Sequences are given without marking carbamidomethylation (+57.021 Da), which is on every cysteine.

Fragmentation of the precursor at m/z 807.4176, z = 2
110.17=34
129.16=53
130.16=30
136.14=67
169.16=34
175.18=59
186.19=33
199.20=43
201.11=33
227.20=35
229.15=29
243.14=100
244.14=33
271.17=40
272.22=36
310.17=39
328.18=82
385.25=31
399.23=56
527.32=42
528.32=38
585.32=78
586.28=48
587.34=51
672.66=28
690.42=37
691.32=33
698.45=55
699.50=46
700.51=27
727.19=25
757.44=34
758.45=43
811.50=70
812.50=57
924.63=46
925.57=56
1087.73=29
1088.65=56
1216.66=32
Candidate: [Acetyl]-DIGAQYIIIGHSER - more likely than not, 80%
Assigned peaks: 175.18 (y_1), 528.32 (y_4), 585.32 (y_5), 698.45 (y_6), 811.50 (y_7), 924.63 (y_8), 1087.73 (y_9), 672.66 (y_12²⁺), 271.17 (b_2), 328.18 (b_3), 399.23 (b_4), 527.32 (b_5), 690.42 (b_6), 310.17 (b_3-H2O), 243.14 (a_2), 110.17 (imm(H)), 136.14 (imm(Y))

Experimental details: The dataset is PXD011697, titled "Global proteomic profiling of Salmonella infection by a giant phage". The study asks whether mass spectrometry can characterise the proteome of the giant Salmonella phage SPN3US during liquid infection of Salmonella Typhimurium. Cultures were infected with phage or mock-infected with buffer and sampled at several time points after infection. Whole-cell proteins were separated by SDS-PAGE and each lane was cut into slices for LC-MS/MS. Protein digestion was performed with trypsin. Spectrometer: Orbitrap Fusion Lumos. Fragment tolerance: 0.5 m/z.